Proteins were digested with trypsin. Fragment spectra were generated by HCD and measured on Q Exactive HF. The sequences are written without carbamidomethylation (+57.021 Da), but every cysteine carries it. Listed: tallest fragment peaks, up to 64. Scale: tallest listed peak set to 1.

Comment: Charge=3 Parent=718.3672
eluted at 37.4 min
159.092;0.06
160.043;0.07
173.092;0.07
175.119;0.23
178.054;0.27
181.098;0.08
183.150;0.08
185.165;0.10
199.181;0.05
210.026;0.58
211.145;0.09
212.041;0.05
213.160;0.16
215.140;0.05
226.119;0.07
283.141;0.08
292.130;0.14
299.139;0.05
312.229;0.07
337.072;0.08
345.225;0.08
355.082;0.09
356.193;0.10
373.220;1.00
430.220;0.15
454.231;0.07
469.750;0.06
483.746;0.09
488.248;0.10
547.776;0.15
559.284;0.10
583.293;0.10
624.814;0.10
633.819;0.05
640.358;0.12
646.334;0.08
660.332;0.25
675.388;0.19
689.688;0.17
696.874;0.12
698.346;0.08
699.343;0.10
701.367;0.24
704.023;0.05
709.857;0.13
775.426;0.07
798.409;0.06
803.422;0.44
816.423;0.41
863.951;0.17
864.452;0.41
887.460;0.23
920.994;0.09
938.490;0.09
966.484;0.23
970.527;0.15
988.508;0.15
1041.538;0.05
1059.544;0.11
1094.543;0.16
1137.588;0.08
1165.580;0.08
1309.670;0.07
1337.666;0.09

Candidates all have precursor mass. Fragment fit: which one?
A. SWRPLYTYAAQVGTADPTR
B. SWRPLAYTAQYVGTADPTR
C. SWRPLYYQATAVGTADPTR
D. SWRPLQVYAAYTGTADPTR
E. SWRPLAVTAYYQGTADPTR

Pick C, SWRPLYYQATAVGTADPTR.

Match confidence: 99%
Fragment assignments:
mz,ion
175.119,y1
373.220,y3
488.248,y4
559.284,y5
660.332,y6
816.423,y8
887.460,y9
988.508,y10
1059.544,y11
430.220,b3
640.358,b5
803.422,b6
966.484,b7
483.746,b7(2+)
1094.543,b8
547.776,b8(2+)
1165.580,b9
583.293,b9(2+)
633.819,b10(2+)
1337.666,b11
356.193,y3-NH3
699.343,y7-H2O
798.409,y8-H2O
1041.538,y11-H2O
624.814,b10-H2O(2+)
775.426,a6
938.490,a7
1137.588,a9
1309.670,a11
173.092,internal-AT
183.150,internal-PL-CO
211.145,internal-PL
292.130,internal-YQ
159.092,immonium W